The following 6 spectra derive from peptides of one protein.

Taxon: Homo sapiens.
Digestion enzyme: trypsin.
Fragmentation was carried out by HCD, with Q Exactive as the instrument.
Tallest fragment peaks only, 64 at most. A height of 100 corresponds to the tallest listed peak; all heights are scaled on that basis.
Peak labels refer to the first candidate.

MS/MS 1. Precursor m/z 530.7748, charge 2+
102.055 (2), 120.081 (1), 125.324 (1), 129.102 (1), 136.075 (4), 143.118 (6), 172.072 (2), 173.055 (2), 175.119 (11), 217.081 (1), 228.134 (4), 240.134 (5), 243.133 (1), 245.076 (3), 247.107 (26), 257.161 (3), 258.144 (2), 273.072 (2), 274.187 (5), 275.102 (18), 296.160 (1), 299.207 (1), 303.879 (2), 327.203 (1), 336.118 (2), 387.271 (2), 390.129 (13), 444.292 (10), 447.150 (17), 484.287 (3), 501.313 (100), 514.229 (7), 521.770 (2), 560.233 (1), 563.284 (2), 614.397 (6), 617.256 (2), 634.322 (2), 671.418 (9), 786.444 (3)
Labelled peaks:
ion	m/z
imm(Y)	136.075
int DG	173.055
y1	175.119
int GIG	228.134
a2	247.107
y2-NH3	257.161
y2	274.187
b2	275.102
int GGLV	327.203
int YDG	336.118
y3	387.271
b3	390.129
y4	444.292
b4	447.150
y5-NH3	484.287
y5	501.313
precursor-H2O²⁺	521.770
b5	560.233
y6	614.397
b6	617.256
y7	671.418
y8	786.444
Assignment: [Gln->pyro-Glu]-QYDGIGGLVR, almost certain, 99%

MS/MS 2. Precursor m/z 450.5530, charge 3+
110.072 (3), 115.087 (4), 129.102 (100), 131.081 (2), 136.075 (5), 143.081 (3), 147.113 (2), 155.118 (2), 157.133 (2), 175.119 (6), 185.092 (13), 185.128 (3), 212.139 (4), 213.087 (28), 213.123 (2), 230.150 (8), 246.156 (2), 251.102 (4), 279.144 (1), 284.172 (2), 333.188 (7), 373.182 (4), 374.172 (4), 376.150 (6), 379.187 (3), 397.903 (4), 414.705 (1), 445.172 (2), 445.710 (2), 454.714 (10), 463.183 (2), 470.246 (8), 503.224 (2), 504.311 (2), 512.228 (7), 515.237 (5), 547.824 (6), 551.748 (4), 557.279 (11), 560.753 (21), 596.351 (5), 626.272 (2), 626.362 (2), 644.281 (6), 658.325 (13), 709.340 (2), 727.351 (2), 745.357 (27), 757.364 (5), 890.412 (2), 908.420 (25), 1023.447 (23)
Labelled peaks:
ion	m/z
imm(H)	110.072
imm(Y)	136.075
y1	175.119
int PD-CO	185.092
b2-H2O	212.139
int PD	213.087
b2-NH3	213.123
b2	230.150
y2	246.156
int YS	251.102
y5²⁺	279.144
y3	333.188
y7²⁺	373.182
y10³⁺	374.172
int PDY	376.150
y8-H2O²⁺	445.710
y8²⁺	454.714
int PDYS	463.183
y4	470.246
y9-H2O²⁺	503.224
y9²⁺	512.228
y10-H2O²⁺	551.748
y5	557.279
y10²⁺	560.753
y6	658.325
y7-H2O	727.351
y7	745.357
y8-H2O	890.412
y8	908.420
y9	1023.447
Assignment: TKPDYSTSHSAR, almost certain, 98%

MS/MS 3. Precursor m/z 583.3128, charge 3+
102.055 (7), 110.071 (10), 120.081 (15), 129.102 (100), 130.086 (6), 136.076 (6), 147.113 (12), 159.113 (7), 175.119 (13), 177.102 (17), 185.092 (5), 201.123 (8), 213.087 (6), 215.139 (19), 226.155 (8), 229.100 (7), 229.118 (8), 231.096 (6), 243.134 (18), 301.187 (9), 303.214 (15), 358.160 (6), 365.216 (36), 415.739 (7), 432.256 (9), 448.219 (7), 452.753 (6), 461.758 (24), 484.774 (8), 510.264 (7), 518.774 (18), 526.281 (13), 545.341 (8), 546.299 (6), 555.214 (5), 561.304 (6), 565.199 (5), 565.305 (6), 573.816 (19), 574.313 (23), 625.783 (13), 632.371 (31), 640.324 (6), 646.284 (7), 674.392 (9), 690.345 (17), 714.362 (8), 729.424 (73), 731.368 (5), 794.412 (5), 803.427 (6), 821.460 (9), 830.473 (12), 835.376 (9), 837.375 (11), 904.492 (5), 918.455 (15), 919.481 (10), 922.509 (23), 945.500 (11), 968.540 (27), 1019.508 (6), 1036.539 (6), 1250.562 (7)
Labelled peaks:
ion	m/z
imm(E)	102.055
imm(F)	120.081
y1	175.119
a2	177.102
y2	303.214
int DLE	358.160
y6²⁺	365.216
y7²⁺	415.739
y3	432.256
b4	448.219
y4	545.341
b5	561.304
y5	632.371
b6	690.345
b13-H2O²⁺	714.362
y6	729.424
b7	803.427
y7	830.473
b8	918.455
y8	945.500
b9	1019.508
Assignment: GFKDLELDTPSIEKR, almost certain, 99%

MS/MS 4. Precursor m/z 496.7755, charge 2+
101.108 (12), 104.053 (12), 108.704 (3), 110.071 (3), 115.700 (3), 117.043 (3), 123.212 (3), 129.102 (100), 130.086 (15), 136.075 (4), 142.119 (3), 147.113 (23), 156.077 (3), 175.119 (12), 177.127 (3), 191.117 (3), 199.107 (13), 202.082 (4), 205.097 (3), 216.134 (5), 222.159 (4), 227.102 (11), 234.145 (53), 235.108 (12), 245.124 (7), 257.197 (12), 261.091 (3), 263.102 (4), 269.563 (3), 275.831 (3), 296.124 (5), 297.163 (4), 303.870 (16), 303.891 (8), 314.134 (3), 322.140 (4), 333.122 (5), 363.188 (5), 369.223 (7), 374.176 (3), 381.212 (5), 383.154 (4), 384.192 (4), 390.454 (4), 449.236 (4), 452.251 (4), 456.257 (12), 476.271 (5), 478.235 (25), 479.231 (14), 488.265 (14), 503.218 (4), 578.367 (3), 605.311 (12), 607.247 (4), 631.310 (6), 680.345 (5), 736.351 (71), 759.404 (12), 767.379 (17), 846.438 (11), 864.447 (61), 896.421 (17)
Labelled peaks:
ion	m/z
a1	101.108
imm(M)	104.053
y1-H2O	129.102
y1-NH3	130.086
y1	147.113
y2-H2O	216.134
y2	234.145
b2	257.197
int ME	261.091
y3	363.188
int MEL	374.176
y4	476.271
precursor-NH3²⁺	488.265
int MELE	503.218
y5	605.311
y6	736.351
b6	759.404
b7	846.438
y7	864.447
Assignment: KKMELESK, almost certain, 99%

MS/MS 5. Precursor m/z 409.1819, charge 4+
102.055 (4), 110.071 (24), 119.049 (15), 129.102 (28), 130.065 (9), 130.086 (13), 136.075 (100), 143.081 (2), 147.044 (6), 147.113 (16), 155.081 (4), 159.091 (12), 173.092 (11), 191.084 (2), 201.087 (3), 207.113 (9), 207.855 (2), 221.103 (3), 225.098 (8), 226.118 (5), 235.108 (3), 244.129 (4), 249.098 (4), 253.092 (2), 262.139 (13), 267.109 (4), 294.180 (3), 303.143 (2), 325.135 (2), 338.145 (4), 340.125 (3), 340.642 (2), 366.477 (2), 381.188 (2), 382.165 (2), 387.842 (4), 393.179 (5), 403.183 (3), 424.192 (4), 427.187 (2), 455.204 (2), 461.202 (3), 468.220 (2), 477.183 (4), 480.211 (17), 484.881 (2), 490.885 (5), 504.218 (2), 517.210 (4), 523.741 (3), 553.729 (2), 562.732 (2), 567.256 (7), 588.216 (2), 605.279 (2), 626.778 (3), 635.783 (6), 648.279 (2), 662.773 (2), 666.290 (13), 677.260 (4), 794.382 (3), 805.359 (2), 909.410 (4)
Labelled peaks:
ion	m/z
imm(E)	102.055
imm(H)	110.071
y1-H2O	129.102
y1-NH3	130.086
imm(Y)	136.075
y1	147.113
imm(W)	159.091
int AE-CO	173.092
int AE	201.087
a2	207.113
int HS	225.098
b2	235.108
y2-H2O	244.129
int EH-H2O	249.098
int HD	253.092
y2	262.139
int EH	267.109
y5-NH3²⁺	325.135
int AEH	338.145
int SHD	340.125
int HDK	381.188
y3	393.179
y10³⁺	424.192
int SHDK	468.220
int HSHD	477.183
y4	480.211
y12³⁺	490.885
y8²⁺	523.741
y9²⁺	567.256
y10-H2O²⁺	626.778
y10²⁺	635.783
y5-H2O	648.279
y5	666.290
y6	794.382
y7	909.410
Assignment: YAEHSHDKWSMDK, almost certain, 99%

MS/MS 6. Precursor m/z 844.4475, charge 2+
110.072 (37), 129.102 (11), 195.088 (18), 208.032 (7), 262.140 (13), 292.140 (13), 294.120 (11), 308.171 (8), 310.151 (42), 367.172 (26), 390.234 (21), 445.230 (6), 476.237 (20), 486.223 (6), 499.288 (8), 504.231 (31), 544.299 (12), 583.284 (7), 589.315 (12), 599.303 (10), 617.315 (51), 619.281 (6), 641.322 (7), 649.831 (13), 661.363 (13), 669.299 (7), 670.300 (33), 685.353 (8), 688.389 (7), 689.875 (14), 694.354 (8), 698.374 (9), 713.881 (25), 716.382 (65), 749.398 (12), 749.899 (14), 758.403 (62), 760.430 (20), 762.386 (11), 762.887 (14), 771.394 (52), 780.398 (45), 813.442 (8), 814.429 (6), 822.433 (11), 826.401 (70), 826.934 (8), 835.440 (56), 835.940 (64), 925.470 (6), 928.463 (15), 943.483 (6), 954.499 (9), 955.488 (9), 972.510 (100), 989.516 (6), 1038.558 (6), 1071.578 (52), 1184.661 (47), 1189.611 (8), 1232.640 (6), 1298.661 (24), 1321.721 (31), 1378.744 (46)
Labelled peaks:
ion	m/z
imm(H)	110.072
y1-H2O	129.102
int HG	195.088
y2	262.140
b3-H2O	292.140
int GHL	308.171
b3	310.151
b4	367.172
y3	390.234
int HGHL	445.230
a5	476.237
b5-H2O	486.223
b5	504.231
int PDRVD	583.284
b6-H2O	599.303
b6	617.315
b12-NH3²⁺	641.322
b12²⁺	649.831
y11²⁺	661.363
a7	688.389
y12²⁺	689.875
b7-H2O	698.374
b13²⁺	713.881
b7	716.382
y13-H2O²⁺	749.398
y13-H2O²⁺ 13C	749.899
y13²⁺	758.403
y6	760.430
b14-H2O²⁺	762.386
b14-NH3²⁺	762.887
b14²⁺	771.394
b8	813.442
precursor-H2O²⁺	835.440
precursor-NH3²⁺	835.940
b9	928.463
y8-H2O	954.499
y8-NH3	955.488
y8	972.510
y9	1071.578
y10	1184.661
b12	1298.661
y11	1321.721
y12	1378.744
Assignment: TAHGHLVPDRVDKDK, almost certain, 99%

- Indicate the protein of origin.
  Ryanodine receptor 2 (RYR2, Q92736).